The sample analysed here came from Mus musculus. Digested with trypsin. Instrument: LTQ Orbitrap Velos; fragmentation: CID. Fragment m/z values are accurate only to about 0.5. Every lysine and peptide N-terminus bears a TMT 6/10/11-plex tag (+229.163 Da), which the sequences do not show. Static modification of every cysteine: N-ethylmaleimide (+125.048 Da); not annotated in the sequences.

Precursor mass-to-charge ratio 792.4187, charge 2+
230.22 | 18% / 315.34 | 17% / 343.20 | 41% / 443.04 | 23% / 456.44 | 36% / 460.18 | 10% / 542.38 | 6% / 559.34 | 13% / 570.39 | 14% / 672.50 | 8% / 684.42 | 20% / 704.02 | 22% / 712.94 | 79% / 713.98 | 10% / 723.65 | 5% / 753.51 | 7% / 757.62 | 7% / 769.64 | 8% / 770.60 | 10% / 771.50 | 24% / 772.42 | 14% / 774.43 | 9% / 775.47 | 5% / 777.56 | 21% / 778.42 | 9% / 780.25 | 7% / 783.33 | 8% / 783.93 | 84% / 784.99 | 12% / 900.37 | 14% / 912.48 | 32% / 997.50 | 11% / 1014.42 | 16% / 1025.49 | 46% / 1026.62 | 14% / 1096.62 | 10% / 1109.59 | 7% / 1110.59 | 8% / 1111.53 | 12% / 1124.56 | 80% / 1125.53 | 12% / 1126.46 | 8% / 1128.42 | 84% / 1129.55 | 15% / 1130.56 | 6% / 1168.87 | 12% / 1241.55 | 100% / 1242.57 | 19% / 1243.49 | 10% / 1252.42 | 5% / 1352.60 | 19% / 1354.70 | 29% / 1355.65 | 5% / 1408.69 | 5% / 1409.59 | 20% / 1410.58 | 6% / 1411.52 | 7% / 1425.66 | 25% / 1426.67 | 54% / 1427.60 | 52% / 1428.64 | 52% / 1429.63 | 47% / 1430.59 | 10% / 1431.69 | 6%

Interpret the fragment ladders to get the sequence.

The 2+ precursor at m/z 792.4187 corresponds to a neutral mass of 1582.823 Da.

y series | from C-terminus | start H2O + H+ (19.018):
y 460.18: +441.16 = an open gap
y 559.34: +99.16 = V
y 900.37: +341.03 = a gap consistent with C(+125.05) + L/I
y 1014.42: +114.05 = N
y 1128.42: +114.00 = N
y 1241.55: +113.13 = L/I
Last y ion to whole peptide (MH+): 342.28 = L/I with the terminal +229.16

Series: b; read from: N-terminus; start: a proton (1.007):
b1 343.20: +342.19 = L/I with the terminal +229.16
b2 456.44: +113.24 = L/I
b3 570.39: +113.95 = N
b4 684.42: +114.03 = N
b5 912.48: +228.06 = C(+125.05)
b6 1025.49: +113.01 = L/I
b7 1124.56: +99.07 = V
b8 1352.60: +228.04 = C(+125.05)
b9 1409.59: +56.99 = G
From: last b ion; to: whole peptide (MH+ - H2O); difference: 156.23 = R

The spectrum matches LINNCLVCGR, whose calculated mass is 1582.816 Da. Note that the steps do not separate L from I.

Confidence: near certain, 99%
Peak annotations: [(315.34, "a1"), (343.20, "b1"), (443.04, "y3-NH3"), (456.44, "b2"), (460.18, "y3"), (542.38, "a3"), (559.34, "y4"), (570.39, "b3"), (684.42, "b4"), (783.33, "precursor-H2O^2+"), (900.37, "y6"), (912.48, "b5"), (1014.42, "y7"), (1025.49, "b6"), (1026.62, "b6 isotope"), (1096.62, "a7"), (1124.56, "b7"), (1125.53, "b7 isotope"), (1128.42, "y8"), (1129.55, "y8 isotope"), (1241.55, "y9"), (1242.57, "y9 isotope"), (1352.60, "b8"), (1409.59, "b9"), (1410.58, "b9 isotope")]